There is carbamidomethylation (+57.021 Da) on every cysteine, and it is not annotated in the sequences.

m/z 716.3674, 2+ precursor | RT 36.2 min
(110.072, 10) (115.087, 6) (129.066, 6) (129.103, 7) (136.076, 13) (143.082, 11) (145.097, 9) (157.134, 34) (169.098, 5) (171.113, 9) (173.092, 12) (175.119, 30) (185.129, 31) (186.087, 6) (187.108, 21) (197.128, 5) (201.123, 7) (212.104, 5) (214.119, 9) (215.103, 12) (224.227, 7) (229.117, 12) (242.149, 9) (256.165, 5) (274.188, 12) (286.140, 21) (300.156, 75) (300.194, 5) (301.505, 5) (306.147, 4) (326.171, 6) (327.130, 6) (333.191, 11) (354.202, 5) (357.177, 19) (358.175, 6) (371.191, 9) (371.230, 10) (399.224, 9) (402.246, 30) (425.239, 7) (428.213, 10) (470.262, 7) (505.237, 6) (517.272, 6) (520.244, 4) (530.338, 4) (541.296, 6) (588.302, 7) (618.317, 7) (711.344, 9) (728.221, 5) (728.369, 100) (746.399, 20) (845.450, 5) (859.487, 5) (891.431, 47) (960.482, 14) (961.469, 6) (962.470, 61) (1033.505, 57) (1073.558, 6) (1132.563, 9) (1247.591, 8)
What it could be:
#1 ALDVAAYPNDVQR | 99%
Modified residues: none
Bond coverage: 9 of 12
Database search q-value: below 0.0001
Observed mass: 1430.720 Da
Order not shown by the fragments: A1-L2, P8-N9, V11-Q12
Assignments:
| m/z | ion |
|---|---|
| 115.087 | int. AA-CO |
| 136.076 | immonium Y |
| 143.082 | int. AA |
| 157.134 | a2 |
| 171.113 | int. VA |
| 175.119 | y1 |
| 185.129 | b2 |
| 187.108 | int. DV-CO |
| 201.123 | int. LD-CO |
| 212.104 | int. PN |
| 215.103 | int. DV |
| 229.117 | int. LD |
| 242.149 | int. VAA |
| 286.140 | int. DVA |
| 300.156 | b3 |
| 306.147 | int. AAY |
| 327.130 | int. PND |
| 357.177 | int. DVAA |
| 371.230 | a4 |
| 399.224 | b4 |
| 402.246 | y3 |
| 470.262 | b5 |
| 517.272 | y4 |
| 541.296 | b6 |
| 711.344 | y6-NH3 |
| 728.369 | y6 |
| 891.431 | y7 |
| 962.470 | y8 |
| 1033.505 | y9 |
| 1247.591 | y11 |
Probably mixed in: TAGQLDVQLGDTGR, charge 2, m/z 715.87; its peaks: b2 173.092, b4 358.175, y5 505.237, y6 618.317, y8 845.450, y10 1073.558

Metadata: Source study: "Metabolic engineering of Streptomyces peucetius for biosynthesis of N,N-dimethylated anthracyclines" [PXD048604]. The material is from Streptomyces peucetius subsp. caesius. Peptides were produced with trypsin as the protease. Tandem mass spectra were obtained on Q Exactive HF by means of HCD fragmentation.